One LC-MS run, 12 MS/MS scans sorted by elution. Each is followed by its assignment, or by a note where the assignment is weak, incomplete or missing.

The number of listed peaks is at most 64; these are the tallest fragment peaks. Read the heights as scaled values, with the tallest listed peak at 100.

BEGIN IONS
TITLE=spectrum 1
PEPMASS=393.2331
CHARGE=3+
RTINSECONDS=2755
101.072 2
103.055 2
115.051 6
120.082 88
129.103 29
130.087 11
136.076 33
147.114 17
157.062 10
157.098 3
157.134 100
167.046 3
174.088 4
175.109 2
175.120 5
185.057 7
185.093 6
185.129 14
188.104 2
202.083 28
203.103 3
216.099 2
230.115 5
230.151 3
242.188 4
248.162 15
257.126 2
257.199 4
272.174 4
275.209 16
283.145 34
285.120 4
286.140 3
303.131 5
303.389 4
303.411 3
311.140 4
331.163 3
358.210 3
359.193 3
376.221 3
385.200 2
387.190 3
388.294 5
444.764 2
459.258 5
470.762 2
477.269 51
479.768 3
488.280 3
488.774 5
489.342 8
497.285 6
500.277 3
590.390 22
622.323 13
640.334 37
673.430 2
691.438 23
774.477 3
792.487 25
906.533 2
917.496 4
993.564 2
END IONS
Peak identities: 147.114 (y1 +K), 275.209 (y2 +K), 388.294 (y3 +I), 489.342 (y4 +T), 590.390 (y5 +T), 691.438 (y6 +T), 792.487 (y7 +T), 906.533 (y8 +N), 993.564 (y9 +S), 497.285 (y9++), 185.129 (b2 +AI), 129.103 (y1-H2O), 130.087 (y1-NH3), 257.199 (y2-H2O), 673.430 (y6-H2O), 774.477 (y7-H2O), 444.764 (y8-H2O++), 488.280 (y9-H2O++), 488.774 (y9-NH3++), 157.134 (a2), 285.120 (SNT-H2O internal), 303.131 (SNT internal)
Sequence: AISNTTTTIKK [very high, 99%]
Backbone bonds with an ion: 9 of 10

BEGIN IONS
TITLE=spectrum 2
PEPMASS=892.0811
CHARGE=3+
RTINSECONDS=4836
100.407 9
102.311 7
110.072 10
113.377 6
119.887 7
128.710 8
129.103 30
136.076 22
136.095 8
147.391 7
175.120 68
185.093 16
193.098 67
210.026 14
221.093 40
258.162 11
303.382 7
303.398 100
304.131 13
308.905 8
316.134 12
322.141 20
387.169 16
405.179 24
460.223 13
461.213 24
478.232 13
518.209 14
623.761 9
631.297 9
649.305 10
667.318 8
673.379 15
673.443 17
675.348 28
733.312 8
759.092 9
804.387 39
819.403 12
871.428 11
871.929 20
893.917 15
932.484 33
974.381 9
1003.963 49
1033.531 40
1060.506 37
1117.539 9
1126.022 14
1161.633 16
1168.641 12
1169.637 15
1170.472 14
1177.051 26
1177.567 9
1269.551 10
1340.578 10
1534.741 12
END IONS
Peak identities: 175.120 (y1 +R), 461.213 (y4 +GND), 675.348 (y6 +TI), 804.387 (y7 +E), 932.484 (y8 +K), 1033.531 (y9 +T), 1161.633 (y10 +K), 1534.741 (y13 +DEE), 893.917 (y15++ +HD), 1003.963 (y17++ +GY), 1060.506 (y18++ +L), 1126.022 (y19++ +M), 221.093 (b2 +GY), 322.141 (b3 +T), 667.318 (b6 +TML), 387.169 (y3-NH3), 304.131 (b3-H2O), 405.179 (b4-H2O), 649.305 (b6-H2O), 193.098 (a2), 110.072 (imm H), 136.076 (imm Y)
Sequence: GYTTMLGYHDDEEKTKETIGNDR selected as M+1 [very high, 99%]
Backbone bonds with an ion: 14 of 22

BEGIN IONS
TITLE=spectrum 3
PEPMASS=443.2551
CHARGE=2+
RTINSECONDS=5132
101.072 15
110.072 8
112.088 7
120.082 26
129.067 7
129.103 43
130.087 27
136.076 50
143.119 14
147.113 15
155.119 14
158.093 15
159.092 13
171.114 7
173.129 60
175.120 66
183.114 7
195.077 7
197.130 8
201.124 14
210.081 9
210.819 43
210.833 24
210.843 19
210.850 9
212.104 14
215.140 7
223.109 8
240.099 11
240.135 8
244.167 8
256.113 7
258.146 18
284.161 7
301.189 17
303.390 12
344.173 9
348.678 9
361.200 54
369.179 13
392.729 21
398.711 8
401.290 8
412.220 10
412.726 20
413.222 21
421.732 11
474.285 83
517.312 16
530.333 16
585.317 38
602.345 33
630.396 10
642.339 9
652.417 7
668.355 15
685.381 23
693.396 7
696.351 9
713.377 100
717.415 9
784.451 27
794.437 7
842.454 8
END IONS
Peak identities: 175.120 (y1 +R), 361.200 (y2 +W), 474.285 (y3 +L), 602.345 (y4 +Q), 685.381 (y5 +T[-18.0106]), 784.451 (y6 +V), 392.729 (y6++), 201.124 (b2 +TV), 284.161 (b3 +T[-18.0106]), 412.220 (b4 +Q), 158.093 (y1-NH3), 344.173 (y2-NH3), 585.317 (y4-NH3), 668.355 (y5-NH3), 183.114 (b2-H2O), 173.129 (a2), 101.072 (imm Q), 112.088 (imm R-NH3), 159.092 (imm W)
Sequence: TVT[-18.0106]QLWR [high, 90%]
Backbone bonds with an ion: 6 of 6

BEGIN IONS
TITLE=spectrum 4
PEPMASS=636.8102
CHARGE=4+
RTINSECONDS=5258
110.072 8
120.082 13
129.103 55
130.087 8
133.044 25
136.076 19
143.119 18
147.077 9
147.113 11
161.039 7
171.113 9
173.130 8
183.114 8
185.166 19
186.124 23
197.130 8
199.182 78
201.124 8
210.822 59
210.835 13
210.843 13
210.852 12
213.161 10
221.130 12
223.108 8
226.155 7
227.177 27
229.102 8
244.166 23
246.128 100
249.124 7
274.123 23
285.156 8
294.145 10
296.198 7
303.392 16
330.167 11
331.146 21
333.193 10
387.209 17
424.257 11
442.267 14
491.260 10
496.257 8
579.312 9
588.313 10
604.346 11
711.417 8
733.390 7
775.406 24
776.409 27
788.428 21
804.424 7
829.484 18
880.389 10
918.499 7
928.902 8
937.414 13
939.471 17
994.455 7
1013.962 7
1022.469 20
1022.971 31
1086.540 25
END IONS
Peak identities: 147.113 (y1 +K), 244.166 (y2 +P), 442.267 (y4 +PT), 880.389 (y14++), 937.414 (y15++ +N), 1022.469 (y17++ +GL), 227.177 (b2 +II), 387.209 (b3 +C[+57.0215]), 129.103 (y1-H2O), 130.087 (y1-NH3), 226.155 (y2-H2O), 424.257 (y4-H2O), 928.902 (y15-NH3++), 1013.962 (y17-NH3++), 199.182 (a2), 285.156 (GLN internal), 331.146 (C[+57.0215]IG internal), 110.072 (imm H), 133.044 (imm C(cam)), 136.076 (imm Y), 1022.971 (y17++ isotope)
Sequence: IIC[+57.0215]IGLNYQDHC[+57.0215]DEQNKPTPK selected as M+1 [high, 90%]
Backbone bonds with an ion: 8 of 20

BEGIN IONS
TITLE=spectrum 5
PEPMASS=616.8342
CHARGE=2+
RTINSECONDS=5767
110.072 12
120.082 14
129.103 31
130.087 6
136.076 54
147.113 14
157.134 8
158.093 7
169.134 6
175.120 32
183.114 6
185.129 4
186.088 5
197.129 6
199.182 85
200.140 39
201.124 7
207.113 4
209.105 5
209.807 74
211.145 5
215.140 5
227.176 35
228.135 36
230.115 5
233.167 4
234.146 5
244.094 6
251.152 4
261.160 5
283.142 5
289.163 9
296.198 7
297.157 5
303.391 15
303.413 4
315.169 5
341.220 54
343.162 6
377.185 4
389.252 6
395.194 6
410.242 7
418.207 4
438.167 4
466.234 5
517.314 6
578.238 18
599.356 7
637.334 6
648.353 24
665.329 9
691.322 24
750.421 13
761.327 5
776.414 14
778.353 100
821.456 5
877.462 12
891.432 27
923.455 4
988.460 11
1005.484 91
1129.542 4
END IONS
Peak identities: 175.120 (y1 +R), 289.163 (y2 +N), 418.207 (y3 +E), 578.238 (y4 +C[+57.0215]), 691.322 (y5 +L), 778.353 (y6 +S), 891.432 (y7 +I), 1005.484 (y8 +N), 227.176 (b2 +LI), 341.220 (b3 +N), 158.093 (y1-NH3), 761.327 (y6-NH3), 988.460 (y8-NH3), 199.182 (a2), 183.114 (IS-H2O internal), 200.140 (IN-CO internal), 201.124 (IS internal), 228.135 (IN internal), 244.094 (EN internal), 297.157 (NIS-H2O internal), 315.169 (NIS internal)
Sequence: LINISLC[+57.0215]ENR selected as M+1 [very high, 99%]
Backbone bonds with an ion: 8 of 9

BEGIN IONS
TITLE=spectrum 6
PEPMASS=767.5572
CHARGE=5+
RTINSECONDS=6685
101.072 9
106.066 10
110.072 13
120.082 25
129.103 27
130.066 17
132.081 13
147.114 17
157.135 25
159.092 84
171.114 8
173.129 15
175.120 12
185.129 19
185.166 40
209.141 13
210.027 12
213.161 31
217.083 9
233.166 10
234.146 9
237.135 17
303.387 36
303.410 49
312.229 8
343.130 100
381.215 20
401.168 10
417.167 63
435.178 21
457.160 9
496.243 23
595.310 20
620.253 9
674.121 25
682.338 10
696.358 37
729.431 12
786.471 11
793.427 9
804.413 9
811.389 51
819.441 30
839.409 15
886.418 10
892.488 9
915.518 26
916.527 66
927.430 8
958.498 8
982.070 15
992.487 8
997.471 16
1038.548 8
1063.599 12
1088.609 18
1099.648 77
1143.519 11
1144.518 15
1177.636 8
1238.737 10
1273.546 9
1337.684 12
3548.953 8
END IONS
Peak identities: 147.114 (y1 +K), 234.146 (y2 +S), 381.215 (y3 +F), 496.243 (y4 +D), 595.310 (y5 +V), 696.358 (y6 +T), 811.389 (y7 +D), 997.471 (y8 +W), 213.161 (b2 +IV), 312.229 (b3 +V), 927.430 (b16++), 129.103 (y1-H2O), 185.166 (a2), 401.168 (PSTD internal), 101.072 (imm Q), 110.072 (imm H), 120.082 (imm F), 159.092 (imm W)
Sequence: IVVADKESDSHWQQN[+0.9840]DYKGFSPSTDWDTVDFSK selected as M+1 [low, 50%] or IVVADKESDSHWQQNDYKGFSPSTDWDTVDFSK selected as M+2 [very low, 15%] or IVVADKESDSHWQ[+0.9840]QNDYKGFSPSTDWDTVDFSK selected as M+1 [very low, 15%] or IVVADKESDSHWQQ[+0.9840]NDYKGFSPSTDWDTVDFSK selected as M+1 [very low, 10%]
Either deamidation, or the instrument picked a heavier isotope.

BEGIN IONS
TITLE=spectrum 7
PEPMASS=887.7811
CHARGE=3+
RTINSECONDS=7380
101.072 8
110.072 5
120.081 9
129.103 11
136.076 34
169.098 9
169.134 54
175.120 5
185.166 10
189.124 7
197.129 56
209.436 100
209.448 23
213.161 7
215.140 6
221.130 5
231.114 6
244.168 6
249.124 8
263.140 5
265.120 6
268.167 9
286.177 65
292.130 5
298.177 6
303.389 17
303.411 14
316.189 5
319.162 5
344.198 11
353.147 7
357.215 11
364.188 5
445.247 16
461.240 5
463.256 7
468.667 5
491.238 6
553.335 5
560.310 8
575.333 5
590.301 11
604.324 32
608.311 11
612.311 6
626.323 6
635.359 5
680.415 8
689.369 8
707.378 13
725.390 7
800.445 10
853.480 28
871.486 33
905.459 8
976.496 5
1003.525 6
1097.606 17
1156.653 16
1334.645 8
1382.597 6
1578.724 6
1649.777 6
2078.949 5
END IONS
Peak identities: 189.124 (y2 +VA), 286.177 (y3 +P), 357.215 (y4 +A), 553.335 (y6 +PV), 1156.653 (y12), 249.124 (b2 +FT), 463.256 (b4 +IT), 626.323 (b5 +Y), 725.390 (b6 +V), 268.167 (y3-H2O), 231.114 (b2-H2O), 344.198 (b3-H2O), 445.247 (b4-H2O), 608.311 (b5-H2O), 707.378 (b6-H2O), 221.130 (a2), 298.177 (TIT-H2O internal), 316.189 (TIT internal), 364.188 (TYV internal), 491.238 (PQGAH internal), 604.324 (PQGAHL internal), 101.072 (imm Q), 110.072 (imm H), 120.081 (imm F), 136.076 (imm Y)
Sequence: FTITYVADEN[+0.9840]GYQPQGAHLPVAPVA selected as M+2 [moderate, 80%] or another sequence or form [very low, 20%]

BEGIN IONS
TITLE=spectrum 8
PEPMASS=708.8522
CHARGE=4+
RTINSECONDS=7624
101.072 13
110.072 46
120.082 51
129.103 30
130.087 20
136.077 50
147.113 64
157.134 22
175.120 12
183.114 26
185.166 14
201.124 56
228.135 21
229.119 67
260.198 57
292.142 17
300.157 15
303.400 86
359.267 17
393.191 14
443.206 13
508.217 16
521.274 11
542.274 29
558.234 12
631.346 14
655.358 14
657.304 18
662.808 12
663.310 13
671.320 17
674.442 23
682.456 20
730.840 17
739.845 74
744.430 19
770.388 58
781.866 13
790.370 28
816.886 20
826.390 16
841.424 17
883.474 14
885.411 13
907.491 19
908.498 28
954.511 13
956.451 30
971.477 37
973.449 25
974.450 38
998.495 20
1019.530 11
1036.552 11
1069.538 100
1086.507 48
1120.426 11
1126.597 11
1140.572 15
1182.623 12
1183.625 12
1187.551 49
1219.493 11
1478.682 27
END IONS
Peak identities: 147.113 (y1 +K), 260.198 (y2 +I), 359.267 (y3 +V), 971.477 (y8), 1086.507 (y9 +N[+0.9840]), 1187.551 (y10 +T), 662.808 (y11++ +H), 1478.682 (y13 +PG), 739.845 (y13++), 790.370 (y14++ +T), 229.119 (b2 +ID), 671.320 (b6), 770.388 (b7 +V), 883.474 (b8 +I), 998.495 (b9 +D), 1069.538 (b10 +A), 1182.623 (b11 +L), 129.103 (y1-H2O), 130.087 (y1-NH3), 730.840 (y13-H2O++), 816.886 (y15-H2O++), 201.124 (a2), 292.142 (PGH internal), 300.157 (IDA internal), 393.191 (TPGH internal), 443.206 (FGTH internal), 508.217 (PGHTN[+0.9840] internal), 110.072 (imm H), 120.082 (imm F), 136.077 (imm Y), 663.310 (y11++ isotope), 1183.625 (b11 isotope)
Sequence: IDFGTHVIDALATPGHTN[+0.9840]GC[+57.0215]MTYVIK [very high, 99%]
Backbone bonds with an ion: 16 of 25

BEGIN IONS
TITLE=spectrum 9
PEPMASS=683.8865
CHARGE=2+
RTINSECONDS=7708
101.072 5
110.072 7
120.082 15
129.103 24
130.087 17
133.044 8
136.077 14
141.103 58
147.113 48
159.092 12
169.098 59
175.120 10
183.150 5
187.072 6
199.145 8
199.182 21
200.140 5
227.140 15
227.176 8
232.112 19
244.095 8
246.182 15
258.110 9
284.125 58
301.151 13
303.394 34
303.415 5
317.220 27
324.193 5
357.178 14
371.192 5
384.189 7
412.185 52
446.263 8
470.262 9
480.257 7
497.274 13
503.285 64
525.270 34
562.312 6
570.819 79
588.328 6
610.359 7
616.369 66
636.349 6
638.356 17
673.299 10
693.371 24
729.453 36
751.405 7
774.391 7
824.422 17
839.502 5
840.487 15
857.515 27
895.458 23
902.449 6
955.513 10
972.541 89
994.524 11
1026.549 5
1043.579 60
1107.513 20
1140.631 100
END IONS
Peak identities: 147.113 (y1 +K), 246.182 (y2 +V), 317.220 (y3 +A), 446.263 (y4 +E), 503.285 (y5 +G), 616.369 (y6 +L), 729.453 (y7 +L), 857.515 (y8 +Q), 972.541 (y9 +D), 1043.579 (y10 +A), 1140.631 (y11 +P), 570.819 (y11++), 227.140 (b2 +[+27.9949]-VV), 324.193 (b3 +P), 751.405 (b7), 129.103 (y1-H2O), 130.087 (y1-NH3), 839.502 (y8-H2O), 840.487 (y8-NH3), 955.513 (y9-NH3), 1026.549 (y10-NH3), 199.145 (a2), 141.103 (PA-CO internal), 169.098 (PA internal), 187.072 (AD internal), 199.182 (LL-CO internal), 227.176 (LL internal), 244.095 (DQ internal), 258.110 (GEA internal), 284.125 (PAD internal), 357.178 (DQL internal), 371.192 (LGEA internal), 412.185 (PADQ internal), 470.262 (DQLL internal), 525.270 (PADQL internal), 638.356 (PADQLL internal), 101.072 (imm Q)
Sequence: [+27.9949]-VVPADQLLGEAVK [high, 85%] or another sequence or form [very low, 15%]
Backbone bonds with an ion: 11 of 12

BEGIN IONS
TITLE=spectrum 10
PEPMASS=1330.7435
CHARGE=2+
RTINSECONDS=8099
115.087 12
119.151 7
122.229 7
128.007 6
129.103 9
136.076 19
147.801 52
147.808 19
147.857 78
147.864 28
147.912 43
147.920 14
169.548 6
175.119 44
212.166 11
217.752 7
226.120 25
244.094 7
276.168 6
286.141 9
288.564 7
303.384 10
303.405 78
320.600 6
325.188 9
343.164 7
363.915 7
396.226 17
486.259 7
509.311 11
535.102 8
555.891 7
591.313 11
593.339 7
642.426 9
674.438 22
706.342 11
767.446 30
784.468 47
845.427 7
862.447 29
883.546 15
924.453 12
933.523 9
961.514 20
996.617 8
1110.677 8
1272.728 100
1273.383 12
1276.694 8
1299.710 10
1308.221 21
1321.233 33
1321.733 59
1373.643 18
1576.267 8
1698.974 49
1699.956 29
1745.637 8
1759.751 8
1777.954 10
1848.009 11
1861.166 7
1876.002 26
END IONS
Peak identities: 175.119 (y1 +R), 276.168 (y2 +T), 784.468 (y7), 883.546 (y8 +V), 996.617 (y9 +I), 1110.677 (y10 +N), 1698.974 (y16), 1272.728 (y24++), 286.141 (b3 +DAV), 486.259 (b5 +LS), 706.342 (b7 +GY), 862.447 (b8 +R), 961.514 (b9 +V), 1876.002 (b18), 767.446 (y7-NH3), 845.427 (b8-NH3), 933.523 (a9), 1848.009 (a18), 1321.233 (parent-H2O++), 1321.733 (parent-NH3++), 226.120 (PAG internal), 325.188 (PLN internal), 396.226 (PLNA internal), 509.311 (PLNAL internal), 136.076 (imm Y)
Sequence: DAVLSGYRVPAGTYVNIVPLNALTR selected as M+1 [very high, 99%]
Backbone bonds with an ion: 12 of 24

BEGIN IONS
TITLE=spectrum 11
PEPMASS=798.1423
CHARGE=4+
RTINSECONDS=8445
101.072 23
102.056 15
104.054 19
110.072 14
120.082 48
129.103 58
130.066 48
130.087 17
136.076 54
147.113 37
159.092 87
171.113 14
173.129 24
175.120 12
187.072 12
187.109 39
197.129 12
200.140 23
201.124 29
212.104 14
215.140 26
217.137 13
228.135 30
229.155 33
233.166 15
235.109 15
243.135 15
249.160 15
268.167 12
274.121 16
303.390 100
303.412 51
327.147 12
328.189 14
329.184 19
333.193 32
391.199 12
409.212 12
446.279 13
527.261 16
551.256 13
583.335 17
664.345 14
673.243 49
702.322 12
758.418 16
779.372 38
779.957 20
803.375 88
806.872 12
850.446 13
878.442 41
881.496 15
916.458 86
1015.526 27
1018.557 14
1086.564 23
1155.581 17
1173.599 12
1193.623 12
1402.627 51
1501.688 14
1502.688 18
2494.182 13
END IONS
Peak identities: 147.113 (y1 +K), 333.193 (y2 +W), 446.279 (y3 +L), 583.335 (y4 +H), 1402.627 (y11), 1501.688 (y12 +V), 200.140 (b2 +KA), 803.375 (b7), 916.458 (b8 +L), 1015.526 (b9 +V), 1086.564 (b10 +A), 1173.599 (b11 +S), 129.103 (y1-H2O), 130.087 (y1-NH3), 806.872 (y13-NH3++), 1155.581 (b11-H2O), 329.184 (TVQ internal), 101.072 (imm Q), 102.056 (imm E), 104.054 (imm M), 110.072 (imm H), 159.092 (imm W), 1502.688 (y12 isotope)
Sequence: KANLSC[+57.0215]ELVASWTVQVGDMDQC[+57.0215]LHLWK selected as M+1 [high, 85%] or another sequence or form [very low, 15%]
Backbone bonds with an ion: 12 of 26

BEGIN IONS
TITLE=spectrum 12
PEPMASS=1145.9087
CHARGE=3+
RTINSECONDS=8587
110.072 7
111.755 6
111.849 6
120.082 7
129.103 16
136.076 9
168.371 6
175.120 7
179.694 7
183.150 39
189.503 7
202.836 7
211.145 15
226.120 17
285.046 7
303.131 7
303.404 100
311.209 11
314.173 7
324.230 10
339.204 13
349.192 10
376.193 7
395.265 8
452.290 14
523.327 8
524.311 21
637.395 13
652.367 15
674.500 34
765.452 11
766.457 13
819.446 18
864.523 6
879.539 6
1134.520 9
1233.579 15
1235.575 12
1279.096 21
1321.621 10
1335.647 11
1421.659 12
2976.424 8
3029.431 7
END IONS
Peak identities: 349.192 (y3 +AMK), 819.446 (y9), 1233.579 (y13), 1421.659 (y15 +TS), 226.120 (b3 +GAP), 339.204 (b4 +I), 452.290 (b5 +L), 523.327 (b6 +A), 652.367 (b7 +E), 765.452 (b8 +I), 129.103 (y1-H2O), 311.209 (a4), 314.173 (LAE internal), 324.230 (PIL internal), 395.265 (APIL internal), 524.311 (PILAE internal), 637.395 (PILAEI internal), 110.072 (imm H), 136.076 (imm Y), 766.457 (b8 isotope)
Sequence: GAPILAEILGYGLSGDAYHITSPSDDGAGATLAMK selected as M+3 [high, 90%]
Backbone bonds with an ion: 10 of 34

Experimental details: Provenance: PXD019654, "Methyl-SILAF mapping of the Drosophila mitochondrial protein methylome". The sample comes from Drosophila melanogaster. Larvae grown on holidic food with light or isotope-labelled serine; total larval proteins reduced, alkylated, trypsin-digested, desalted on C18; LC-MS/MS on Q Exactive HF. enzyme=trypsin. Ion dissociation was performed by HCD.